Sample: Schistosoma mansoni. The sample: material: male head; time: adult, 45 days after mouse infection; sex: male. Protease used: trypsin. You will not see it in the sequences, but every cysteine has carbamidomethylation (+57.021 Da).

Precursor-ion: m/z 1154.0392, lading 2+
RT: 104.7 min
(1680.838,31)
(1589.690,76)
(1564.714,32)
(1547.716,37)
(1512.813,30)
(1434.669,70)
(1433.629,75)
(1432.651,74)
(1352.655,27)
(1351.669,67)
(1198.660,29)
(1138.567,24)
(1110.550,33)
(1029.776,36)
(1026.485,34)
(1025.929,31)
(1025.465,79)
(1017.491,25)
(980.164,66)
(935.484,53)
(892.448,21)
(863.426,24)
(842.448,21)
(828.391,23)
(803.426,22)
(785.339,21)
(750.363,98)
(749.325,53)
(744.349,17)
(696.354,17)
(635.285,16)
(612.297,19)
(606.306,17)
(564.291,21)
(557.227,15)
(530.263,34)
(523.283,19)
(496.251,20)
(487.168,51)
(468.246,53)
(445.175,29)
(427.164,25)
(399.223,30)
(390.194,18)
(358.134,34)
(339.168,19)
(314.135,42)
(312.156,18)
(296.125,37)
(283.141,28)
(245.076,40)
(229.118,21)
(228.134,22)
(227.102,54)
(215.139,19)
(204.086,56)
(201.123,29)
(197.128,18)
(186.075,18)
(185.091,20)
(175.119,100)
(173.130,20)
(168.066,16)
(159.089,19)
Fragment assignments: 390.194 -> y3, 427.164 -> b4-H2O, 445.175 -> b4, 635.285 -> y5, 749.325 -> y6, 1025.465 -> y8, 1138.567 -> y9, 1547.716 -> y13-NH3, 1564.714 -> y13
Rank 1: MPESIGQPNNTIYINNMNEK [good]
Theoretical neutral mass: 2306.0671 Da; Error: -1.4 ppm; Intensity explained: 14%; Cleavages seen: 7 of 19; Protein match: Putative small nuclear ribonucleoprotein U1a,U2b (G4VK63); Taxon: Schistosoma mansoni; Residues whose order the peaks leave open: M1-S4, I5-Q7, P8-T11, Y13-I14, N16-M17, N18-K20